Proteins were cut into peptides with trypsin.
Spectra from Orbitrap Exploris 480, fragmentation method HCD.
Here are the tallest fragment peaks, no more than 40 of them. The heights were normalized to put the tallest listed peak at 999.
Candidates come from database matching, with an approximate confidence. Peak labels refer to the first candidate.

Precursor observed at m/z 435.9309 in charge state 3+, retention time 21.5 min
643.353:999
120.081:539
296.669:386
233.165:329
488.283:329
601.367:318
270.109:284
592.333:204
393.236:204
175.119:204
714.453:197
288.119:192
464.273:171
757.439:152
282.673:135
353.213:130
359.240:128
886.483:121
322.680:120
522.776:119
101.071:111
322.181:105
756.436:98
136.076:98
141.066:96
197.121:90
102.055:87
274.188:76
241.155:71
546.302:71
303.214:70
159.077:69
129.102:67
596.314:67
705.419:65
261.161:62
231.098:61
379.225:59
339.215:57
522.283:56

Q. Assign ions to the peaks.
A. 175.12 = y1 +R, 359.24 = y3 +AL, 488.28 = y4 +E, 601.37 = y5 +L, 714.45 = y6 +L, 393.24 = b3 +RVH, 197.12 = b3²⁺, 464.27 = b4 +A, 592.33 = b5 +Q, 296.67 = b5²⁺, 705.42 = b6 +L, 353.21 = b6²⁺, 120.08 = b2-NH3²⁺, 101.07 = Imm-Q, 102.06 = Imm-E

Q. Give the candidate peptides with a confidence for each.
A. RVHAQLLEALR
Certainty: near certain, 99%

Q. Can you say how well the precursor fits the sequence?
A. m/z (calc) = 435.9298; error = +2.4 ppm.

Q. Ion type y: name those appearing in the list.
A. y1, y3, y4, y5 and y6.